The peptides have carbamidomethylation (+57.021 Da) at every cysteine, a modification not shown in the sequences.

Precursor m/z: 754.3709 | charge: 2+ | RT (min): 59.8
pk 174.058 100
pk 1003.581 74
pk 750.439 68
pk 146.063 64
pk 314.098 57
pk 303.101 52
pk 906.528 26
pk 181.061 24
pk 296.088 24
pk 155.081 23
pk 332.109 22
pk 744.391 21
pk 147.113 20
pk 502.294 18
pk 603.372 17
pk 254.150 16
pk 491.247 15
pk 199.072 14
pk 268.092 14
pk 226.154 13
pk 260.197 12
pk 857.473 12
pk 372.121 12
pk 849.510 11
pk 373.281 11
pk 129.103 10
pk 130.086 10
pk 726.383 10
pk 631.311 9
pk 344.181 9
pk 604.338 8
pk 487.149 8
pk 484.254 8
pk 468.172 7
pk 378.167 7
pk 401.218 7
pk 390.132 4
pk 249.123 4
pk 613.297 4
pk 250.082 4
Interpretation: [Acetyl]-MESDPGVFTELIK [near certain]
Calculated monoisotopic mass: 1506.7276 Da; Precursor mass error: -0.2 ppm; Explained intensity: 81%; Bonds covered: 11 of 12; Precursor neutral mass: 1506.727 Da; Order not shown by the fragments: T9-E10
Fragment assignments: 147.113 y1; 260.197 y2; 373.281 y3; 603.372 y5; 750.439 y6; 849.510 y7; 906.528 y8; 1003.581 y9; 502.294 y9(2+); 174.058 b1; 303.101 b2; 390.132 b3; 129.103 y1-18; 130.086 y1-17; 372.121 b3-18; 487.149 b4-18; 146.063 a1; 155.081 internal-PG; 249.123 internal-FT; 254.150 internal-PGV; 314.098 internal-ESD-18; 332.109 internal-ESD; 344.181 internal-TEL; 378.167 internal-FTE; 401.218 internal-PGVF; 491.247 internal-FTEL; 631.311 internal-PGVFTE

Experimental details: In terms of species, the sample is from Homo sapiens. Tandem mass spectra were obtained by HCD.